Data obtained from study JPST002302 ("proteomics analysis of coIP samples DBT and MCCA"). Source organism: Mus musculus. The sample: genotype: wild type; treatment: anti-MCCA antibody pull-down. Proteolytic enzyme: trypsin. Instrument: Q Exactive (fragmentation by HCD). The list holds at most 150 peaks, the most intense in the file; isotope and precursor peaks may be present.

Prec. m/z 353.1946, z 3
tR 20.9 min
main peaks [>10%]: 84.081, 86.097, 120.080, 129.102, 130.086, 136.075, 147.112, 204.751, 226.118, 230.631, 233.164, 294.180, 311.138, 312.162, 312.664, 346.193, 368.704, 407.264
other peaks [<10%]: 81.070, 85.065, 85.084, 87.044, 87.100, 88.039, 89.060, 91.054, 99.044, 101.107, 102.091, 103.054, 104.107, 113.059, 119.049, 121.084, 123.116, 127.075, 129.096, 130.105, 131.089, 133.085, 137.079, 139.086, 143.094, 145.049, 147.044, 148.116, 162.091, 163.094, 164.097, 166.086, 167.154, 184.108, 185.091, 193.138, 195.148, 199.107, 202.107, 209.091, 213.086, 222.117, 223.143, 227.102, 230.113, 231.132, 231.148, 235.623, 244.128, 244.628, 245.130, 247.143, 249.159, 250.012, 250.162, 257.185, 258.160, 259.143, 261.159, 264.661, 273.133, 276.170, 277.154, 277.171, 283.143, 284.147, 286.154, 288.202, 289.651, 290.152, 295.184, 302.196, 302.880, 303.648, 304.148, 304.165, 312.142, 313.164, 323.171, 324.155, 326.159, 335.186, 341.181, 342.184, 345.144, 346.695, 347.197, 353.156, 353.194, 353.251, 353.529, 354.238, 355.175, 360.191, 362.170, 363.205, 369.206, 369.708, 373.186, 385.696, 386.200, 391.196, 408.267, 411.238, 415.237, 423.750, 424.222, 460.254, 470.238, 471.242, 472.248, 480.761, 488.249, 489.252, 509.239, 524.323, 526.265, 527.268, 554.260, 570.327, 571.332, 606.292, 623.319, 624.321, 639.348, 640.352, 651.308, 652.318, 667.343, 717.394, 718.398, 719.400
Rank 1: PDKFYIFK
ID confidence: 0.99
Elemental formula: C54H76N10O12 | Calculated monoisotopic mass: 1056.5644 Da | Mass error: -2.3 ppm | Cleavages seen: 7 of 7 | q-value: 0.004 | Source protein: Sarcalumenin (Srl, Q7TQ48) | Species: Mus musculus | Measured neutral mass: 1056.562 Da | Cleavage: one end was not made by the enzyme
Identified fragments: 84.081 K-NH3 immonium, 129.102 y1-H2O+, 120.080 F immonium, 86.097 L/I immonium, 294.180 y2+, 147.112 y1+, 136.075 Y immonium, 130.086 y1-NH3+, 311.138 int(FY), 407.264 y3+, 233.164 int(IF-CO), 276.170 y2-H2O+, 341.181 b3+, 570.327 y4+, 244.128 int(DK), 717.394 y5+, 213.086 b2+, 277.154 y2-NH3+, 353.194 p+++, 488.249 b4+, 283.143 int(FY-CO), 295.184 y2+ isotope, 185.091 a2+, 130.105 y1-H2O+ isotope, 162.091 b3-H2O++, 391.196 int(DKF), 121.084 F immonium isotope, 85.084 K-NH3 immonium isotope, 470.238 b4-H2O+, 424.222 int(FYI), 353.529 p+++ isotope, 554.260 int(DKFY), 480.761 y7++, 718.398 y5+ isotope, 651.308 b5+, 137.079 Y immonium isotope, 312.142 int(FY) isotope, 408.267 y3+ isotope, 571.332 y4+ isotope, 489.252 b4+ isotope, 261.159 int(IF), 235.623 b4-H2O++, 623.319 a5+, 323.171 b3-H2O+, 148.116 y1+ isotope, 101.107 K immonium, 87.100 L/I immonium isotope, 342.184 b3+ isotope, 326.159 b5++, 88.039 D immonium, 460.254 a4+, 131.089 y1-NH3+ isotope, 471.242 b4-H2O+ isotope, 324.155 b3-NH3+, 284.147 int(FY-CO) isotope, 277.171 y2-H2O+ isotope, 245.130 int(DK) isotope, 624.321 a5+ isotope, 719.400 y5+ 2nd isotope